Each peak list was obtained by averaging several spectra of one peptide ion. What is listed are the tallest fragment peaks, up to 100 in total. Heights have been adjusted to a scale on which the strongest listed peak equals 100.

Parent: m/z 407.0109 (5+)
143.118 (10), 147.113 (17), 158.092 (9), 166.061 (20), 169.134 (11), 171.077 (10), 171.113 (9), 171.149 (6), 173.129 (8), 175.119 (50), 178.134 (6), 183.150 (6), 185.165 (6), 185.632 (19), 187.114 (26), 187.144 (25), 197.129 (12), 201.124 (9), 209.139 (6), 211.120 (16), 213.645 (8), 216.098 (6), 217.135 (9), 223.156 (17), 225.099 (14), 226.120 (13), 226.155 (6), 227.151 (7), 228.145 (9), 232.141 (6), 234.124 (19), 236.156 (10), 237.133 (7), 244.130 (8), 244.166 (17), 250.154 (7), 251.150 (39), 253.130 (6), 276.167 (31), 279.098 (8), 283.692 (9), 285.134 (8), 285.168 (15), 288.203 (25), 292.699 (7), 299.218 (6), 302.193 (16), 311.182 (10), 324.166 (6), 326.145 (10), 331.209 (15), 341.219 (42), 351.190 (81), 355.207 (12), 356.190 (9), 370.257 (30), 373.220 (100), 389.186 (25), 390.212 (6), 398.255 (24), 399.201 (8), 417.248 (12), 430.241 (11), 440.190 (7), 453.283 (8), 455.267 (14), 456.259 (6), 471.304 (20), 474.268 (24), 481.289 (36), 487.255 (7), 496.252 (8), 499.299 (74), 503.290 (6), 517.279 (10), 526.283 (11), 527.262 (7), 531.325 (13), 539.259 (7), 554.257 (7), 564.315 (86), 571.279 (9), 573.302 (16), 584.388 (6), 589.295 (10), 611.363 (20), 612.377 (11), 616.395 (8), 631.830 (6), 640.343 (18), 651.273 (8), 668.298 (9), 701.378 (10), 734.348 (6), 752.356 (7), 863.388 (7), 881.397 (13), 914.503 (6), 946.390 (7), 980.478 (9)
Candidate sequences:
  ARGITINTSHVEYDTPTR (confident, 99%)
Mods: none
Molecular formula: C86H139N27O30
Calculated mass: 2030.0181 Da
Bonds covered: 14 of 17
Order not fixed by the main ion series: A1-R2, N7-S9
Ions assigned:
143.118 → internal-GI-CO
158.092 → y1-NH3
171.113 → internal-GI
175.119 → y1
187.114 → y3++
209.139 → internal-HV-CO
211.120 → b2-NH3
216.098 → internal-NT
225.099 → internal-SH
228.145 → b2
237.133 → internal-HV
250.154 → b5++
276.167 → y2
279.098 → internal-YD
285.168 → b3
324.166 → internal-SHV
326.145 → internal-TSH
351.190 → b10+++
355.207 → y3-H2O
356.190 → y3-NH3
370.257 → a4
373.220 → y3
398.255 → b4
440.190 → internal-NTSH
456.259 → y4-H2O
471.304 → a5
474.268 → y4
481.289 → b5-H2O
499.299 → b5
517.279 → b10-H2O++
526.283 → b10++
571.279 → y5-H2O
584.388 → a6
589.295 → y5
612.377 → b6
631.830 → b12-NH3++
640.343 → b12++
734.348 → y6-H2O
752.356 → y6
863.388 → y7-H2O
881.397 → y7
914.503 → b9
980.478 → y8

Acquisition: Organism: Escherichia coli. Precursors were fragmented using HCD.